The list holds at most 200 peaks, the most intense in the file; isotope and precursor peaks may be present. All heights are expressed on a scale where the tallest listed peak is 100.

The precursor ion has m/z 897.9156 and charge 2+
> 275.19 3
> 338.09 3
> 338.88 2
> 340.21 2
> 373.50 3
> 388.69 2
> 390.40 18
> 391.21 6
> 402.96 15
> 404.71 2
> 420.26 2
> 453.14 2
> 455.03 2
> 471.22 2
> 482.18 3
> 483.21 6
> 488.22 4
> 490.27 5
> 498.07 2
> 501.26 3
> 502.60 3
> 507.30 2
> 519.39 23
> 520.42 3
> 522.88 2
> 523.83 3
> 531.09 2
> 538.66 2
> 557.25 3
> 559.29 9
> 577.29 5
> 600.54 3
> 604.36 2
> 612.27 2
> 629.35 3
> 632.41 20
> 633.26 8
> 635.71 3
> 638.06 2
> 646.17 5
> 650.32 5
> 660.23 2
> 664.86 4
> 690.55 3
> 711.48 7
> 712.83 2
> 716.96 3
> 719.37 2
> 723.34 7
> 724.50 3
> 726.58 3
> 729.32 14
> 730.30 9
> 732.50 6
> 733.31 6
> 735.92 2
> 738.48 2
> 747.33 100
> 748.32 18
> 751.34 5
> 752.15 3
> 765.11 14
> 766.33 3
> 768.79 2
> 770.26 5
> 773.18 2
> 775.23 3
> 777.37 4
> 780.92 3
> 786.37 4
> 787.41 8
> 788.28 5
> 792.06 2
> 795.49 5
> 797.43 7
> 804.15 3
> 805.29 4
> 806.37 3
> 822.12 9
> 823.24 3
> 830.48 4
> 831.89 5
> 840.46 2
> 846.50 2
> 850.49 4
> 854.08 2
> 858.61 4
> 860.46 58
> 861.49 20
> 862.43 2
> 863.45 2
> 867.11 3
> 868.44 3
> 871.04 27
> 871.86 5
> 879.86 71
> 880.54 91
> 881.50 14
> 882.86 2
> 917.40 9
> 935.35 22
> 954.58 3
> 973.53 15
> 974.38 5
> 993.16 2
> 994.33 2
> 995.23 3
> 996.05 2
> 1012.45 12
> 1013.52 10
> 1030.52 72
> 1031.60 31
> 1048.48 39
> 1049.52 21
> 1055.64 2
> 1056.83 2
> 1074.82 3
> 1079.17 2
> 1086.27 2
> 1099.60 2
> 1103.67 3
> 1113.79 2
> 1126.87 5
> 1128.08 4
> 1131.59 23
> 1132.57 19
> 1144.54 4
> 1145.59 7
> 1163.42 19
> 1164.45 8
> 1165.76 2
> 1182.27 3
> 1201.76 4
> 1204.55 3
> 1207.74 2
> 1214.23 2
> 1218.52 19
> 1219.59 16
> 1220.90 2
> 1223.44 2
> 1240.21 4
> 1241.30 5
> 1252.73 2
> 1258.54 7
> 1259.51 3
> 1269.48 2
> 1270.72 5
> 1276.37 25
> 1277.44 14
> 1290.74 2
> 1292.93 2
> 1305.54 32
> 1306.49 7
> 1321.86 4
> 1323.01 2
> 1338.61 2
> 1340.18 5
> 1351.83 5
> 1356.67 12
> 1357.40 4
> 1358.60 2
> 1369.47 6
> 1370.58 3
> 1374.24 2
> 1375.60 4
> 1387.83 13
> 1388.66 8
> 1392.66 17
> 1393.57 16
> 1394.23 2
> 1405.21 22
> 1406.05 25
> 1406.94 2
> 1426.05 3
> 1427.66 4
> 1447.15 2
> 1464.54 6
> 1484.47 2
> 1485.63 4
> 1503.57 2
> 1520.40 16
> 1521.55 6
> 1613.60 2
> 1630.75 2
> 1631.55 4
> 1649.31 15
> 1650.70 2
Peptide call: DSEASSSTGLLDLEDQK - 0.99
Precursor error: -0.0 ppm | Bond coverage: 12 of 16 | From protein: HECT-type E3 ubiquitin transferase (OsJ_35924, B9GCX0) | Residues whose order the peaks leave open: D1-A4, Q16-K17
Fragment annotation:
* 747.33 = y6
* 1030.52 = y9
* 860.46 = y7
* 1048.48 = b11
* 1305.54 = y12
* 1031.60 = y9 13C
* 1276.37 = b13
* 1131.59 = y10
* 519.39 = y4
* 935.35 = b10
* 1049.52 = b11 13C
* 861.49 = y7 13C
* 632.41 = y5
* 1218.52 = y11
* 1132.57 = y10 13C
* 1163.42 = b12
* 390.40 = y3
* 748.32 = y6 13C
* 1392.66 = y13
* 1219.59 = y11 13C
* 1520.40 = b15
* 1393.57 = y13 13C
* 973.53 = y8
* 402.96 = b4
* 765.11 = b8
* 729.32 = y6-H2O
* 1277.44 = b13 13C
* 1012.45 = y9-H2O
* 822.12 = b9
* 559.29 = b6-H2O
* 917.40 = b10-H2O
* 1164.45 = b12 13C
* 633.26 = y5 13C
* 1306.49 = y12 13C
* 1258.54 = b13-H2O
* 391.21 = y3 13C
* 1521.55 = b15 13C
* 577.29 = b6
* 490.27 = b5
* 974.38 = y8 13C
* 646.17 = b7-H2O
* 520.42 = y4 13C
* 501.26 = y4-H2O
* 823.24 = b9 13C
* 275.19 = y2
* 1259.51 = b13-H2O 13C

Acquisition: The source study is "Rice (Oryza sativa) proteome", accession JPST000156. Species sampled: Oryza sativa. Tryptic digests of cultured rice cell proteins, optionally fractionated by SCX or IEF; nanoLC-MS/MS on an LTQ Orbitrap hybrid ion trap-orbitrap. enzyme=trypsin. Mass spectrometer: LTQ Orbitrap. Expect fragment mass errors of up to 0.5 m/z.